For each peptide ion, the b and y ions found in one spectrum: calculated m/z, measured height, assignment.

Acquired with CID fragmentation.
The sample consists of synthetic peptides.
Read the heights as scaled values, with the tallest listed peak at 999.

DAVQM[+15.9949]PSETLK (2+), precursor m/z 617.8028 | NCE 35
187.07 60 b2
260.20 20 y2
286.14 170 b3
337.69 20 y6++
361.24 100 y3
414.20 80 b4
475.24 599 y8++
490.29 40 y4
524.77 629 y9++
560.29 50 y10++
561.23 549 b5
577.32 30 y5
674.37 999 y6
745.32 30 b7
821.41 559 y7
874.36 70 b8
949.47 460 y8
975.41 30 b9
1048.53 30 y9
1088.49 80 b10

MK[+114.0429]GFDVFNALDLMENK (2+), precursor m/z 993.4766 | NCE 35
374.19 290 b2
390.20 110 y3
431.21 80 b3
467.24 20 y8++
521.24 360 y4
524.26 50 y9++
527.24 40 b8++
562.76 60 b9++
578.28 140 b4
597.79 30 y10++
619.31 50 b10++
634.32 589 y5
676.82 60 b11++
693.30 320 b5
704.84 30 y12++
733.36 50 b12++
749.35 579 y6
778.38 40 y13++
792.37 699 b6
798.88 50 b13++
806.89 60 y14++
862.43 440 y7
863.40 210 b14++
920.42 300 b15++
927.96 410 y15++
933.47 420 y8
939.44 500 b7
1047.51 619 y9
1053.48 230 b8
1124.52 260 b9
1194.58 999 y10
1237.60 400 b10
1293.65 450 y11
1352.63 380 b11
1408.68 470 y12
1465.71 310 b12
1555.75 160 y13
1596.75 250 b13
1612.77 929 y14
1725.80 190 b14
1839.84 20 b15

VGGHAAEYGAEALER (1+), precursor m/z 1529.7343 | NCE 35
488.28 200 y4
493.25 40 b6
617.33 30 y5
622.29 140 b7
688.36 40 y6
745.38 80 y7
785.36 210 b8
842.38 110 b9
908.45 769 y8
913.42 230 b10
1037.49 60 y9
1042.46 350 b11
1108.53 110 y10
1113.50 460 b12
1179.56 160 y11
1226.58 500 b13
1316.62 130 y12
1355.62 999 b14
1373.64 559 y13
1430.67 50 y14

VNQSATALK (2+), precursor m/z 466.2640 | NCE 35
147.11 103 y1
214.12 391 b2
260.20 72 y2
331.23 93 y3
342.18 206 b3
359.71 144 y7++
416.73 288 y8++
429.21 82 b4
432.28 144 y4
500.25 31 b5
503.32 258 y5
590.35 679 y6
601.29 21 b6
672.33 31 b7
718.41 999 y7
785.42 93 b8
832.45 155 y8

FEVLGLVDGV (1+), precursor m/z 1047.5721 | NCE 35
376.19 80 b3
489.27 50 b4
502.29 30 y5
546.29 130 b5
559.31 160 y6
659.38 579 b6
672.39 240 y7
758.44 809 b7
771.46 150 y8
873.47 759 b8
900.50 50 y9
930.49 999 b9

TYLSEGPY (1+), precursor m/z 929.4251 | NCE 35
265.12 45 b2
279.13 257 y2
336.16 439 y3
378.20 182 b3
465.20 348 y4
552.23 984 y5
594.28 560 b5
651.30 741 b6
665.31 999 y6
748.35 136 b7
828.38 30 y7

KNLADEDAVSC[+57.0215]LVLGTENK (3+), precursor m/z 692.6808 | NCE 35
243.15 20 b2
261.16 90 y2
274.64 20 y5++
331.18 10 y6++
336.17 20 b6++
356.23 90 b3
380.71 30 y7++
390.20 70 y3
393.69 40 b7++
427.27 40 b4
429.20 30 b8++
437.26 30 y8++
478.74 40 b9++
491.25 240 y4
517.27 60 y9++
522.25 100 b10++
542.29 60 b5
548.27 689 y5
560.79 150 y10++
602.27 60 b11++
610.32 90 y11++
645.84 80 y12++
658.81 310 b12++
661.35 539 y6
671.34 290 b6
703.35 50 y13++
708.35 270 b13++
760.42 180 y7
764.89 999 b14++
786.36 30 b7
793.40 240 b15++
825.39 60 y15++
843.92 160 b16++
857.40 80 b8
860.91 110 y16++
873.50 120 y8
908.44 210 b17++
917.45 90 y17++
956.47 210 b9
965.46 140 b18++
974.47 20 y18++
1033.53 50 y9
1043.50 80 b10
1120.57 40 y10
1203.53 20 b11
1219.64 10 y11
1316.62 10 b12

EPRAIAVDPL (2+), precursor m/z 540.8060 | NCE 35
229.15 879 y2
344.18 999 y3
369.22 40 b7++
383.20 20 b3
426.73 40 b8++
427.76 40 y8++
443.25 60 y4
454.24 40 b4
475.26 90 b9++
476.28 40 y9++
514.29 110 y5
567.32 80 b5
627.37 30 y6
638.36 60 b6
737.43 619 b7
852.46 579 b8
854.51 10 y8

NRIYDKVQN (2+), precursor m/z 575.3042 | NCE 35
261.12 257 y2
271.15 318 b2
274.15 45 b4++
360.19 106 y3
384.24 212 b3
395.71 136 b6++
445.25 303 b7++
488.28 651 y4
509.28 394 b8++
518.28 409 y8++
547.30 545 b4
603.31 151 y5
662.33 893 b5
766.37 30 y6
790.42 500 b6
889.49 999 b7
1017.55 30 b8

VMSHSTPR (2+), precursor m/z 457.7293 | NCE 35
175.12 72 y1
228.11 31 b4++
231.12 134 b2
271.62 21 b5++
272.17 124 y2
299.16 484 y5++
318.15 41 b3
322.15 21 b6++
342.67 999 y6++
370.67 41 b7++
373.22 196 y3
408.20 505 y7++
460.25 41 y4
542.24 134 b5
597.31 288 y5
643.29 62 b6
684.34 639 y6
740.34 51 b7
815.38 31 y7

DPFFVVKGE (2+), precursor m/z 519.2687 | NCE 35
205.08 90 y2
213.09 80 b2
333.18 320 y3
360.16 549 b3
413.23 310 y7++
417.23 20 b7++
432.25 519 y4
445.74 30 b8++
461.76 210 y8++
507.22 679 b4
531.31 999 y5
606.29 400 b5
678.38 909 y6
705.36 310 b6
825.45 250 y7
833.46 150 b7
890.48 50 b8

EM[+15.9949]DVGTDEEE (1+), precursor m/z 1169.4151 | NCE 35
491.18 40 b4
521.17 20 y4
622.22 100 y5
649.25 110 b6
679.24 789 y6
764.28 280 b7
778.31 480 y7
893.32 789 b8
1022.36 999 b9
1040.37 20 y9

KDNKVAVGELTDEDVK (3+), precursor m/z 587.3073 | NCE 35
243.64 40 b4++
244.13 40 b2
245.63 10 y4++
246.18 190 y2
328.69 40 b6++
353.67 50 y6++
358.17 50 b3
361.21 50 y3
378.22 180 b7++
406.73 70 b8++
410.21 100 y7++
471.26 460 b9++
474.73 20 y8++
486.27 80 b4
490.25 110 y4
503.24 120 y9++
527.80 709 b10++
552.77 130 y10++
578.32 350 b11++
605.28 340 y5
635.84 130 b12++
637.83 20 y12++
656.37 260 b6
700.36 60 b13++
701.87 40 y13++
706.33 999 y6
755.44 370 b7
757.87 330 b14++
758.90 160 y14++
807.40 150 b15++
812.46 90 b8
816.41 40 y15++
819.41 350 y7
941.51 140 b9
948.45 80 y8
1005.47 180 y9
1054.59 20 b10
1104.54 10 y10

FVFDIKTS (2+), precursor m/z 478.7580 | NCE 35
207.10 50 y2
247.14 350 b2
335.19 70 y3
355.69 40 y6++
394.21 50 b3
426.24 20 b7++
448.28 70 y4
509.24 40 b4
563.30 110 y5
622.32 50 b5
710.37 999 y6
750.42 30 b6
809.44 10 y7
851.47 30 b7